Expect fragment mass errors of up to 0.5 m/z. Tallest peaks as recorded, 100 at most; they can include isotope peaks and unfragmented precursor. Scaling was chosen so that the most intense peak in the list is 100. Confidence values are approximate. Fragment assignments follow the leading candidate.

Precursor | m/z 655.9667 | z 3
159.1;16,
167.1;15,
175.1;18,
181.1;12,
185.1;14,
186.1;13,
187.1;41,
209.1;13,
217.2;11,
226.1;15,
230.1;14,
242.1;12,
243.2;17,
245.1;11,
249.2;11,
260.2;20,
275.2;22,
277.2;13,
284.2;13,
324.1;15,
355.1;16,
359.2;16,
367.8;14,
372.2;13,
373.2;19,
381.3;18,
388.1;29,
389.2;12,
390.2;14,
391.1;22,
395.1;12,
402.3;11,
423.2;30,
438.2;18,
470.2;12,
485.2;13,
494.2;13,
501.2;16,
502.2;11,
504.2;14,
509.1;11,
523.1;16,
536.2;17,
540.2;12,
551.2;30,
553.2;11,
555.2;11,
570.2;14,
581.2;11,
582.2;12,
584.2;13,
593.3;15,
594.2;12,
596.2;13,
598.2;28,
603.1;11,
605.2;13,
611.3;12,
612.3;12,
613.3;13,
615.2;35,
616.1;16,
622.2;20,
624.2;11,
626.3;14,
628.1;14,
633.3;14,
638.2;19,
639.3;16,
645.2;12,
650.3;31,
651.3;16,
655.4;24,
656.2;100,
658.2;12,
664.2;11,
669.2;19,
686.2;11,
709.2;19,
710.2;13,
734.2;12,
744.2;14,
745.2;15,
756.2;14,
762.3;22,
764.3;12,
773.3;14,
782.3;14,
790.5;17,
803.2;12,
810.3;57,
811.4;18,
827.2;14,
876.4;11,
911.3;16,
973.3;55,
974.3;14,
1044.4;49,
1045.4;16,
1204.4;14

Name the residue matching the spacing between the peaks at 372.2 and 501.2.
The residue matching the gap of 129.0 is glutamate (E), residue mass 129.0.

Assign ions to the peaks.
y2+ +IK = 260.2, y3+ +Y = 423.2, y4+ +L = 536.2, y5+ +N = 650.3, y6+ +C(cam) = 810.3, y7+ +Y = 973.3, y8+ +A = 1044.4, y9+ +C(cam) = 1204.4, b3+ +NKE = 372.2, b4+ +E = 501.2, b5+ +N = 615.2, b6+ +F = 762.3, y2-H2O+ = 242.1, y5-NH3+ = 633.3, b3-NH3+ = 355.1, b5-NH3+ = 598.2, b6-NH3+ = 745.2, b5+ isotope = 616.1, y5+ isotope = 651.3, y6+ isotope = 811.4, y7+ isotope = 974.3, y8+ isotope = 1045.4

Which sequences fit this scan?
NKEENFC(cam)AYC(cam)NLYIK - 99%